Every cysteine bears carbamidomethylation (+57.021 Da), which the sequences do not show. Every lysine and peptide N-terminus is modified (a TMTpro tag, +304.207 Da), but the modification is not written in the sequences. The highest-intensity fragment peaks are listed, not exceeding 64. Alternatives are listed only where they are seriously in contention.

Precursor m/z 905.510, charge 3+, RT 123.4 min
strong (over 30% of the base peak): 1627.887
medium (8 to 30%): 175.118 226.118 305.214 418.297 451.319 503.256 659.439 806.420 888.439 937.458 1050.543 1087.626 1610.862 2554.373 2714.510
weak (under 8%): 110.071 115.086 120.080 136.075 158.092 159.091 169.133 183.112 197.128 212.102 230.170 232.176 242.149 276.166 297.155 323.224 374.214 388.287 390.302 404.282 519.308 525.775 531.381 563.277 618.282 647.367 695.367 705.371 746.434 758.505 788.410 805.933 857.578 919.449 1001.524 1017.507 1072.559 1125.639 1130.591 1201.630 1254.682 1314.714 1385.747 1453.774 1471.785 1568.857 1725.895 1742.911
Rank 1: LLQVVDDPQALAIFLRDEQAR
Certainty: 0.99
Chemical formula: C115[13C]7H201N31[15N]2O36 | Calculated monoisotopic mass: 2713.5088 Da | Intensity explained: 62% | Protein's organism: Mus musculus | Measured neutral mass: 2713.508 Da | Stretches of unproven order: P8-R16, Q19-A20
Annotation: 120.080 (imm(F)), 158.092 (y1-NH3), 175.118 (y1), 226.118 (internal PQ), 242.149 (internal LQ), 297.155 (internal PQA), 305.214 (whole tag), 374.214 (y3), 390.302 (a1), 418.297 (b1), 503.256 (y4), 531.381 (b2), 618.282 (y5), 659.439 (b3), 758.505 (b4), 805.933 (y14-NH3(2+)), 857.578 (b5), 1017.507 (y8-NH3), 1087.626 (b7), 1130.591 (y9-NH3), 1201.630 (y10-NH3), 1314.714 (y11-NH3), 1385.747 (y12-NH3), 1610.862 (y14-NH3), 1627.887 (y14), 1725.895 (y15-NH3), 1742.911 (y15), 2714.510 (precursor)
Looks chimeric with: VDGETMIIMDSFALPVEGTETR, charge 3, m/z 905.79; its peaks: 276.166 (y2), 519.308 (b2), 563.277 (y5), 705.371 (b4), 806.420 (b5), 888.439 (y8), 937.458 (b6), 1001.524 (y9), 1050.543 (b7), 1072.559 (y10)

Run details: Organism of origin: Mus musculus. Recorded for this sample: material: chondrocytes; extract: total protein (unenriched); fraction: 10. Digestion was done with trypsin. The instrument used was Orbitrap Fusion Lumos.